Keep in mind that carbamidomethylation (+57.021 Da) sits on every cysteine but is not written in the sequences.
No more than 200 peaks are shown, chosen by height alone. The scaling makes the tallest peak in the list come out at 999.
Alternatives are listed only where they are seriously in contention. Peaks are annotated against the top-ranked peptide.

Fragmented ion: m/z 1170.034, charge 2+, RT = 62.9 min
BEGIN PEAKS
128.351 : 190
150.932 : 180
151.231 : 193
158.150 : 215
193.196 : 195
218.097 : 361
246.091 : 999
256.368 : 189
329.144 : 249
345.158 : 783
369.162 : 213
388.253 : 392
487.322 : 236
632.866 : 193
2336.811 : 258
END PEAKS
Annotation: y3 at 388.25; y4 at 487.32; b2 at 246.09; b3 at 345.16; a2 at 218.10; int(QAE) at 329.14
Suggested sequence: NMVQAEQENDTSGWFDVLQK 60%; else something unlisted 40%
Measured neutral mass: 2338.053 Da

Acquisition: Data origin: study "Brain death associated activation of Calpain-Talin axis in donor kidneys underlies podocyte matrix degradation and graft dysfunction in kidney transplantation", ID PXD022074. Species: Homo sapiens. The sample: run type: fraction series; material: kidney cortex biopsy, pooled; fraction: gel slice 03. Protease: trypsin. Instrument for these spectra: Q Exactive HF.